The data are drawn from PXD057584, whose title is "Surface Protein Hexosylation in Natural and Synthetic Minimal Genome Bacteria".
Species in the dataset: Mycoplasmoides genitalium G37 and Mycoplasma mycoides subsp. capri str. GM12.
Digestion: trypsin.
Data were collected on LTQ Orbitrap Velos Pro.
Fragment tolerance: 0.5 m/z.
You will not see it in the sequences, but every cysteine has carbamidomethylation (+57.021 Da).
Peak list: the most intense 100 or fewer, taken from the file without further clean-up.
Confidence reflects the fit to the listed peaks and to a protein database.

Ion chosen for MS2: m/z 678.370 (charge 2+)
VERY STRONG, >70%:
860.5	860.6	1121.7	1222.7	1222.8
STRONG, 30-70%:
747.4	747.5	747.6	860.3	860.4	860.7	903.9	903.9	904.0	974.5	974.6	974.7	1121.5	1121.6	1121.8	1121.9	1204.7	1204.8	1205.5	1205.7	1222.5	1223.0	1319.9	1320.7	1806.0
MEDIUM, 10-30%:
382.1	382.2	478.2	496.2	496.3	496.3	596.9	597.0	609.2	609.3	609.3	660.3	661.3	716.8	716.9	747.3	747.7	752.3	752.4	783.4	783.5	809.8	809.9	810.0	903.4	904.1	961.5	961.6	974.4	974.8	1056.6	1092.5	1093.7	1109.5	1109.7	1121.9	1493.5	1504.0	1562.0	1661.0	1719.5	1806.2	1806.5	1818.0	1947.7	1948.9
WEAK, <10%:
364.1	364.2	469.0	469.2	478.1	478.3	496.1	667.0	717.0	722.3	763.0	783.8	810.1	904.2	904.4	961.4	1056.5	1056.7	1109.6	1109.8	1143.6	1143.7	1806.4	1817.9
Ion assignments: 382.1 y_3 +FTD, 496.3 y_4 +N, 609.3 y_5 +L, 722.3 y_6 +I, 1143.7 y_10, 747.5 b_7, 860.5 b_8 +L, 974.7 b_9 +N, 1121.7 b_10 +F, 1222.7 b_11 +T, 364.2 y_3-H2O, 478.2 y_4-H2O, 1204.7 b_11-H2O, 1093.7 a_10
Putative IDs: {"VIGHLNILNFTD": "90%"}
Mods: none | Monoisotopic mass: 1354.7245 Da | Share of listed intensity explained: 20% | Cleavages seen: 7 of 11 | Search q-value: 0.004 | Precursor neutral mass: 1354.725 Da | Residues the ladder does not order: V1-I2, G3-N6